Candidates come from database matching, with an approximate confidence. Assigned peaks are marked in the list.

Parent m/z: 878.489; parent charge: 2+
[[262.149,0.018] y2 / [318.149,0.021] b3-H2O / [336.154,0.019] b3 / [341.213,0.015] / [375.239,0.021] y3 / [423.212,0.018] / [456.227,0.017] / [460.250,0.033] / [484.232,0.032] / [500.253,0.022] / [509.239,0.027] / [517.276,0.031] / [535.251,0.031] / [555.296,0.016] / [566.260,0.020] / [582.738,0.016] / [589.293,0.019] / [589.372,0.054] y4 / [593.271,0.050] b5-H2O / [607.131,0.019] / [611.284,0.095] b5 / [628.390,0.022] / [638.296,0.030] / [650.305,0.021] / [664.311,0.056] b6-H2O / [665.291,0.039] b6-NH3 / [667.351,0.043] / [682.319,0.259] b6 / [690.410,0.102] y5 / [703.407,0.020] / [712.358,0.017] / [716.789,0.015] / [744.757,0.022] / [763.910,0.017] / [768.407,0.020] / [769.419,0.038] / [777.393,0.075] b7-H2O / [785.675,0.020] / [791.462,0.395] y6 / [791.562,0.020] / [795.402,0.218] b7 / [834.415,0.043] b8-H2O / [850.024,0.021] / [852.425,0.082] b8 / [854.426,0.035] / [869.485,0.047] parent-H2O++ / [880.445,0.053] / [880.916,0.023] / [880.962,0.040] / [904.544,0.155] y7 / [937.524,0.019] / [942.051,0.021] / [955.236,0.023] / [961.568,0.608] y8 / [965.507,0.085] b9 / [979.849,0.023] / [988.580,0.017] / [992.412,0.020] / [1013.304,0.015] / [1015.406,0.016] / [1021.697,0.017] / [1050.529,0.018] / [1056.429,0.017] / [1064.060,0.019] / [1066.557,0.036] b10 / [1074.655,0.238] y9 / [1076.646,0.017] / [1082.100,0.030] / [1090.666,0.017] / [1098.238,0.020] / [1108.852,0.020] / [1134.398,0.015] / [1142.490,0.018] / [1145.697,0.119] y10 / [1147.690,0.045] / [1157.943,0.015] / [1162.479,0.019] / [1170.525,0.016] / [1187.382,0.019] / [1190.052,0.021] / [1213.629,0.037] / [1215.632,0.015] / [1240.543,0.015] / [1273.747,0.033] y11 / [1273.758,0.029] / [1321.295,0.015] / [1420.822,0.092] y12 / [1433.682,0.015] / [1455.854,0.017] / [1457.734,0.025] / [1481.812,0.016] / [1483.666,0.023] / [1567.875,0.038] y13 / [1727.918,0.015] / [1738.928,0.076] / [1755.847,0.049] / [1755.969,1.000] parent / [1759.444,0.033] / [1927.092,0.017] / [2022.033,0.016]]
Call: TSFFQALGITTK[hydroxyisobutyryl]ISR (prob. 90%)
Modified residues: hydroxyisobutyrylation on K12
Formula: C80H130N20O24
Calculated monoisotopic mass: 1754.9567 Da
Share of listed intensity explained: 70%
Bonds covered: 12 of 14
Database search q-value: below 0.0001
Protein's organism: Mus musculus
Neutral mass: 1754.963 Da

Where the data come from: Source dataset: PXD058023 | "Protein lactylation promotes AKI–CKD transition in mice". The sample material stems from Mus musculus. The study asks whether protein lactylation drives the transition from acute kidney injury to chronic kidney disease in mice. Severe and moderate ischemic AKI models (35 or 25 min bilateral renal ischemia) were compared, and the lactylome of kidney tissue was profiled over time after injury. Experimental condition: material: kidney. Proteolysis: trypsin. MS/MS acquired on timsTOF Pro. The software merged each recognised isotope cluster into one peak at charge 1.